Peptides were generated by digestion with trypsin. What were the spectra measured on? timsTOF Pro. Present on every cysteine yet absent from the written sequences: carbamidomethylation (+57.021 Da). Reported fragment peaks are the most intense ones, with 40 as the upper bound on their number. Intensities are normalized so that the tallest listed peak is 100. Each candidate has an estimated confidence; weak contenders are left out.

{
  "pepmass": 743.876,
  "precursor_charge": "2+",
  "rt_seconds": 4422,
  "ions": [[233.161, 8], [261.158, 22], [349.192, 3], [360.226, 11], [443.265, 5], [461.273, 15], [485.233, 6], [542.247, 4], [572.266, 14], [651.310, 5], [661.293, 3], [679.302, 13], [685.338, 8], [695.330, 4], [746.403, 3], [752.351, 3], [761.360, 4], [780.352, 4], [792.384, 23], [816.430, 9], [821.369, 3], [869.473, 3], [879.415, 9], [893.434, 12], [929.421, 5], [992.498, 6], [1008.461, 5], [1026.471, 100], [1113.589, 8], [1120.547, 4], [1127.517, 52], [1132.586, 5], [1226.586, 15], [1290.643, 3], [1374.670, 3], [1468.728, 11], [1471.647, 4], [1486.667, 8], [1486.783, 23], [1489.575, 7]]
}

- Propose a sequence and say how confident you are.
  * LFVTPDELSHISE, high, 99%

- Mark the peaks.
  y4 = 485.233 | y5 = 572.266 | y6 = 685.338 | y8 = 929.421 | y9 = 1026.471 | y10 = 1127.517 | y11 = 1226.586 | b2 = 261.158 | b3 = 360.226 | b4 = 461.273 | y9-H2O = 1008.461 | b4-H2O = 443.265 | a2 = 233.161 | int PDELS = 542.247 | int PDELSH = 679.302

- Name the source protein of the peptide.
  Fibulin-1 (A0A8C1YPT4, Cyprinus carpio), residues 656 to 668 (other genes whose proteins hold it: 2).